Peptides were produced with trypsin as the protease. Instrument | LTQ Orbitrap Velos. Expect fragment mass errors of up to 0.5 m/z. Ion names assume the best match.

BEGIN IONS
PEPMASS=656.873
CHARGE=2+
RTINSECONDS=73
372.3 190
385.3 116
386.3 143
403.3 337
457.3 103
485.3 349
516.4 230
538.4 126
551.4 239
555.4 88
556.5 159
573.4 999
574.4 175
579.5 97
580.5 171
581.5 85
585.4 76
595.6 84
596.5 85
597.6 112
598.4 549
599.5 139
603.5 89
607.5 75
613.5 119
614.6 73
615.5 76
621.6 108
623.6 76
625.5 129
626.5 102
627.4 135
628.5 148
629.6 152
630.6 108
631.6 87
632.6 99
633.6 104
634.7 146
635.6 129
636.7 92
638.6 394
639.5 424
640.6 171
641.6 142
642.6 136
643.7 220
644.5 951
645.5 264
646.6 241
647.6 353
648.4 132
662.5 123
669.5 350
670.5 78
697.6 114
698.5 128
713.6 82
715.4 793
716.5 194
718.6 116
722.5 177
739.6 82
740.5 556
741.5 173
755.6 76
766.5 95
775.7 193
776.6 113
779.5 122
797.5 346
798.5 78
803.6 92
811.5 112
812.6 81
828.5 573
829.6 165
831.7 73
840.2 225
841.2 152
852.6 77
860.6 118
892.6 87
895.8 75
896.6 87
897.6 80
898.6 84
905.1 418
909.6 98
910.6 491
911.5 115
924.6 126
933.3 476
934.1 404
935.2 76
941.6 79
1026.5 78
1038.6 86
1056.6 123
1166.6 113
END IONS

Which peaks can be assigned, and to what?
y3 (403.3) | y4 (516.4) | y5 (573.4) | y6 (644.5) | y7 (715.4) | y8 (828.5) | y9 (941.6) | y10 (1056.6) | y11^2 (579.5) | b3 (372.3) | b4 (485.3) | b5 (598.4) | b6 (669.5) | b7 (740.5) | b8 (797.5) | b9 (910.6) | b10 (1038.6) | b11 (1166.6) | y3-H2O (385.3) | y3-NH3 (386.3) | y6-NH3 (627.4) | y8-NH3 (811.5) | y9-NH3 (924.6) | b7-H2O (722.5) | b8-H2O (779.5) | b9-H2O (892.6) | a4 (457.3) | precursor-H2O^2 (647.6) | y5 13C (574.4) | b5 13C (599.5) | y6 13C (645.5) | b6 13C (670.5) | y7 13C (716.5) | b7 13C (741.5) | b8 13C (798.5) | y8 13C (829.6) | b9 13C (911.5)

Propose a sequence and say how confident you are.
(ac)-LTDILAAGLQQK [fairly confident]

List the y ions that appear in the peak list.
y3, y4, y5, y6, y7, y8, y9, y10 and y11.

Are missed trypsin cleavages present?
No site was missed.